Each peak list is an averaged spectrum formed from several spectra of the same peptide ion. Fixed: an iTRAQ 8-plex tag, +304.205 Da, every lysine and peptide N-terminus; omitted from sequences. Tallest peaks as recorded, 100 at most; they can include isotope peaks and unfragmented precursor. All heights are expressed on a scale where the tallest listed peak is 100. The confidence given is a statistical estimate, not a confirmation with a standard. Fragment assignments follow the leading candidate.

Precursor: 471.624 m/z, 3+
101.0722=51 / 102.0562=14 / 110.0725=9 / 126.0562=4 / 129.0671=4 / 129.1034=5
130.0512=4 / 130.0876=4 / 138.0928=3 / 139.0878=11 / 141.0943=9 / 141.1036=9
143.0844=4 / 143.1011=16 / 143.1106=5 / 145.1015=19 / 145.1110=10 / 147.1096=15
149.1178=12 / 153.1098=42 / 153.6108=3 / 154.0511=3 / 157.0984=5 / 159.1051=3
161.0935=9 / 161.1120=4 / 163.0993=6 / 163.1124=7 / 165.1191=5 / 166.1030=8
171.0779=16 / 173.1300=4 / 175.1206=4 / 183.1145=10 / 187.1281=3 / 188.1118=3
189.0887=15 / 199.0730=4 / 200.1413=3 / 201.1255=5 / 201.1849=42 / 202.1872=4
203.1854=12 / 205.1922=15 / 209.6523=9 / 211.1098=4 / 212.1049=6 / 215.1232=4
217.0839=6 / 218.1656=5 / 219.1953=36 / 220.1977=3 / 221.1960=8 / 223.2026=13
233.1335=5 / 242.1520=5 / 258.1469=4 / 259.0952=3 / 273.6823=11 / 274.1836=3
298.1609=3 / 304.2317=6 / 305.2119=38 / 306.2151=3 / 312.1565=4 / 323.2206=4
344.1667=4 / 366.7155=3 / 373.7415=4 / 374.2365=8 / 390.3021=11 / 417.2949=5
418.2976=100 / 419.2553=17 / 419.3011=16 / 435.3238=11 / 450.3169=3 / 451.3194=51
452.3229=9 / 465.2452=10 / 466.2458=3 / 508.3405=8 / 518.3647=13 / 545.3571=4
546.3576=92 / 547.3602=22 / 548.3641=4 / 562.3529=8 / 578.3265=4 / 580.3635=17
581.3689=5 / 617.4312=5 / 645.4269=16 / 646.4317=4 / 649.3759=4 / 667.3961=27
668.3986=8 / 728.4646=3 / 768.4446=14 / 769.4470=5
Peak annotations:
- 451.3194: y1
- 580.3635: y2
- 667.3961: y3
- 768.4446: y4
- 418.2976: b1
- 546.3576: b2
- 645.4269: b3
- 562.3529: y2-H2O
- 649.3759: y3-H2O
- 728.4646: b4-H2O
- 390.3021: a1
- 518.3647: a2
- 617.4312: a3
- 101.0722: immonium Q
- 102.0562: immonium E
- 305.2119: intact tag
- 306.2151: intact tag 13C
- 419.3011: b1 13C
- 452.3229: y1 13C
- 547.3602: b2 13C
- 548.3641: b2 13C2
- 581.3689: y2 13C
- 646.4317: b3 13C
- 668.3986: y3 13C
- 769.4470: y4 13C
Suggested sequence: LQVTSEK
Estimated probability: 99%
Could also be: n/a
Elemental formula: C48[13C]14H109N15[15N]2O19; Intensity explained: 47%; Cleavages seen: 6 of 6; Species: Escherichia coli; Order taken from the database: none

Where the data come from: Taxonomy: Escherichia coli. Fragmentation: HCD.